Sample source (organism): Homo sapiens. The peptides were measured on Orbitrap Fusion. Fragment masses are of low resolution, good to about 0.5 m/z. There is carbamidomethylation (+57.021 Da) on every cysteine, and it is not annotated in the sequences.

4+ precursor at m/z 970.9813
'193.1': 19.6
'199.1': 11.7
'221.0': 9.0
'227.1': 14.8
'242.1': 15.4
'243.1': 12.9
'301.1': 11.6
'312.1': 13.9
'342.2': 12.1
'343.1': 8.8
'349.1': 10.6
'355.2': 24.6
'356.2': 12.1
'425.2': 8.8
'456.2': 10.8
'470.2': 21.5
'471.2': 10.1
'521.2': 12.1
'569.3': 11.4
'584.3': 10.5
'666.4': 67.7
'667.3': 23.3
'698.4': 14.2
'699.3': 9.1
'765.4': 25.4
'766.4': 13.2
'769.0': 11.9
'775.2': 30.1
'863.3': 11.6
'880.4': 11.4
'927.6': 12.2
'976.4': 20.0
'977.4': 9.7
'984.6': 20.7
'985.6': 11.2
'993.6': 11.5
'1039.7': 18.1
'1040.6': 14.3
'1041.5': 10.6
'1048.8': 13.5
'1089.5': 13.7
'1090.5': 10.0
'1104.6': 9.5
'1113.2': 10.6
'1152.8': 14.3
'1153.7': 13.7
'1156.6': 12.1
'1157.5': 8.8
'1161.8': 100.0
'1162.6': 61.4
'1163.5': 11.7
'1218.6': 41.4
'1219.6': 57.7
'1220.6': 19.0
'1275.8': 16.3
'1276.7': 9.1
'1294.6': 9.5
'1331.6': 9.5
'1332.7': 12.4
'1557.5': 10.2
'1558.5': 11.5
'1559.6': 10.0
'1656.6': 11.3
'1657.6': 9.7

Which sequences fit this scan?
GYQGDPSSALLELLDPEQNANFLDHYLDVPVDLSK(+8.01) (99%)

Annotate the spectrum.
y20^2: 1161.8
y6: 666.4
b12: 1218.6
y20^3 or b8-NH3: 775.2
y7: 765.4
y3: 355.2
y6 13C: 667.3
y4: 470.2
y17^2: 984.6
b10: 976.4
a2: 193.1
y18-H2O^2: 1039.7
y22^2: 1275.8
y2: 242.1
b11: 1089.5
y18^2: 1048.8
y7 13C: 766.4
y16^2: 927.6
y10: 1156.6
b5: 521.2
b9: 863.3
y9: 993.6
y8: 880.4
y5: 569.3
b3: 349.1
y19^2: 1113.2
b11 13C: 1090.5
b10 13C: 977.4
b13: 1331.6
b24^2: 1294.6
b2: 221.0
y10 13C: 1157.5

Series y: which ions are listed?
y2, y3, y4, y5, y6, y7, y8, y9, y10, y16, y17, y18, y19, y20 and y22.

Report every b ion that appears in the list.
b2, b3, b5, b9, b10, b11, b12, b13 and b24.